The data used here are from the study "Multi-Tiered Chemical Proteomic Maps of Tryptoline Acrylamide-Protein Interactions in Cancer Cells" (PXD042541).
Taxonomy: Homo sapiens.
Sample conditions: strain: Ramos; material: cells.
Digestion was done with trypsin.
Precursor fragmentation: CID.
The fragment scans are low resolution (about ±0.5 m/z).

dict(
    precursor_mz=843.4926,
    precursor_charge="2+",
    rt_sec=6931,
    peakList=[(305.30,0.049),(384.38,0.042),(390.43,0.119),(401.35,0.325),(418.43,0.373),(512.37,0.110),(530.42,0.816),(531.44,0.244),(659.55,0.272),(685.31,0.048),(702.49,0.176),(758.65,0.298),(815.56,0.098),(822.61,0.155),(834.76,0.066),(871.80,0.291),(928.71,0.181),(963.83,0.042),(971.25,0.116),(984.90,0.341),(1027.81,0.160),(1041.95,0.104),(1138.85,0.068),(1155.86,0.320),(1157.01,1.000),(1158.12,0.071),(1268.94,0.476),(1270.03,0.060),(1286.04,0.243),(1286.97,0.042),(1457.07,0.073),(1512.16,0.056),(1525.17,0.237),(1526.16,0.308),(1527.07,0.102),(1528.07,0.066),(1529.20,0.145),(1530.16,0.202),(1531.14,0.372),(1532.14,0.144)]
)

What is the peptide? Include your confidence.
1. [TMTpro]-LIQVLIGDEPER [high]

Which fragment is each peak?
401.35,y3
530.42,y4
702.49,y6
815.56,y7
928.71,y8
1027.81,y9
1155.86,y10
1268.94,y11
418.43,b1
659.55,b3
758.65,b4
871.80,b5
984.90,b6
1041.95,b7
1157.01,b8
1286.04,b9
1512.16,b11
384.38,y3-NH3
512.37,y4-H2O
685.31,y6-NH3
390.43,a1
834.76,p-H2O^2
1158.12,b8 iso1
1270.03,y11 iso1
1286.97,b9 iso1

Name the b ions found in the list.
b1, b3, b4, b5, b6, b7, b8, b9 and b11.

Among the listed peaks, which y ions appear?
y3, y4, y6, y7, y8, y9, y10 and y11.

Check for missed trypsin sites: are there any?
Missed sites: 0.